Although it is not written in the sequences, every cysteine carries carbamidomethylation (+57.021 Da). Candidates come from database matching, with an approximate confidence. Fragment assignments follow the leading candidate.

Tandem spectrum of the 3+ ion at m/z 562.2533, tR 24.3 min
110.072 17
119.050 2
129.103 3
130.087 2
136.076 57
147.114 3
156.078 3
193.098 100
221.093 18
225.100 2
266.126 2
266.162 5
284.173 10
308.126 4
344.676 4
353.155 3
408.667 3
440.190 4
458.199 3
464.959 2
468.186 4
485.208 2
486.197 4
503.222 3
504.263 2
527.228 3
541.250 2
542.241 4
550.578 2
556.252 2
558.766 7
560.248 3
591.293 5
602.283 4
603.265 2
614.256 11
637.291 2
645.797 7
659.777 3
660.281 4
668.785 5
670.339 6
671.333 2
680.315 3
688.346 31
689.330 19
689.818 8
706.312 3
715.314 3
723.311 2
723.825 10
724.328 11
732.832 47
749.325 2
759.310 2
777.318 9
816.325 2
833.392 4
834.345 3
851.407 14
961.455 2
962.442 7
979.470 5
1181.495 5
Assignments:
193.098  a2
136.076  Imm-Y
732.832  y13²⁺
688.346  y6
221.093  b2
110.072  Imm-H
851.407  y7
724.328  y13-NH3²⁺
284.173  y2
723.825  y13-H2O²⁺
645.797  y11²⁺
962.442  y8-NH3
558.766  y9²⁺
670.339  y6-H2O
266.162  y2-H2O
1181.495  b11
591.293  y5
979.470  y8
344.676  y6²⁺
308.126  b3
602.283  y10²⁺
542.241  internal PSGYH
833.392  y7-H2O
440.190  internal SSHQ
408.667  b8-H2O²⁺
680.315  y12-H2O²⁺
147.114  y1
129.103  y1-H2O
834.345  b8
266.126  internal HQ
816.325  b8-H2O
225.100  internal SH
504.263  y4
961.455  y8-H2O
556.252  p-H2O³⁺
130.087  y1-NH3
637.291  y11-NH3²⁺
Assignment: GYSSSSHQYPSGYHK
Reliability: 0.99
Other possibilities: nothing close
Chemical formula: C74H101N21O25 | Calculated monoisotopic mass: 1683.7277 Da | Mass error: +6.1 ppm | Bonds covered: 12 of 14 | From protein: Serine/threonine-protein kinase PAK 5 (PAK5, Q9P286) | Protein positions: 365-379 | Protein's organism: Homo sapiens | Neutral mass: 1683.738 Da | Residues whose order the peaks leave open: G1-Y2, G12-Y13

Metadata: The sample analysed here came from Homo sapiens. Precursors were fragmented using HCD.